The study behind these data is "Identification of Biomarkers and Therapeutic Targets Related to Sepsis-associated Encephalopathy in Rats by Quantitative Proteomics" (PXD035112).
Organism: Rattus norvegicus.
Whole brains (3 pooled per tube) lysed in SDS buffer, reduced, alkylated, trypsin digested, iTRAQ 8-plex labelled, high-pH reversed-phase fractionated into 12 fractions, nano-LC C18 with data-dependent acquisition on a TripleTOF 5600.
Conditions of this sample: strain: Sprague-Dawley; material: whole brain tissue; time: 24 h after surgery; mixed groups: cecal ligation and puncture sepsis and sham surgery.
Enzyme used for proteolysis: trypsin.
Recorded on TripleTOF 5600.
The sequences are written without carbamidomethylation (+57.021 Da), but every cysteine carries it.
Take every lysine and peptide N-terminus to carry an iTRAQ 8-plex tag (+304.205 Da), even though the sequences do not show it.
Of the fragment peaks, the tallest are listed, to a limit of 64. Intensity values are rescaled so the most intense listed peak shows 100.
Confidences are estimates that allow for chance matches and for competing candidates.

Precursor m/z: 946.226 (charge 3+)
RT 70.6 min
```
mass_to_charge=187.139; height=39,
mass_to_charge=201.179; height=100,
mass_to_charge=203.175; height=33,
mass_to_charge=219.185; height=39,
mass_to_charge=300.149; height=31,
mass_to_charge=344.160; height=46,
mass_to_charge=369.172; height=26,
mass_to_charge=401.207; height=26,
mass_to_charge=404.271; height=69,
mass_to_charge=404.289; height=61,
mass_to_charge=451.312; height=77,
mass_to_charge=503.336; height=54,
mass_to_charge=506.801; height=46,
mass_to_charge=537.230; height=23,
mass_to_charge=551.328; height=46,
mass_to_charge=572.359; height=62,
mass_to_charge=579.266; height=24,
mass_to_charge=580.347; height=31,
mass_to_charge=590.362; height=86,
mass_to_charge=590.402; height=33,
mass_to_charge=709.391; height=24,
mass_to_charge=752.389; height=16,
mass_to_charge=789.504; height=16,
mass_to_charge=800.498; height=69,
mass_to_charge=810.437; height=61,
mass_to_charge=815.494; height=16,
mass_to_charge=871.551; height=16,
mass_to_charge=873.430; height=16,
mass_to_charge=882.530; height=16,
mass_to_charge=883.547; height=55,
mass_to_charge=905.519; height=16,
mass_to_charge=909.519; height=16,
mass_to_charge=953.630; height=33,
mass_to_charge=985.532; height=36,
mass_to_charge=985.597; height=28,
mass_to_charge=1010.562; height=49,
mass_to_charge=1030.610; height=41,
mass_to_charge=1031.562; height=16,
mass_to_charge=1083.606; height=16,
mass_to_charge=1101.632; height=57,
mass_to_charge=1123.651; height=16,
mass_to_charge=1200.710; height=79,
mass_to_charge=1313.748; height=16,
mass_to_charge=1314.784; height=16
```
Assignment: VVSPLTEAVLGETLLTVTEEK
Conf.: 0.99
Other possibilities: -
Bond coverage: 10 of 20
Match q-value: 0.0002
Precursor neutral mass: 2835.656 Da
Order not fixed by the main ion series: V2-E7, L10-L14
Assigned peaks: y1+ (451.31), y3+ (709.39), y4+ (810.44), y5+ (909.52), y6+ (1010.56), y7+ (1123.65), b1+ (404.29), b7+ (1030.61), b8+ (1101.63), b9+ (1200.71), b6-H2O+ (883.55)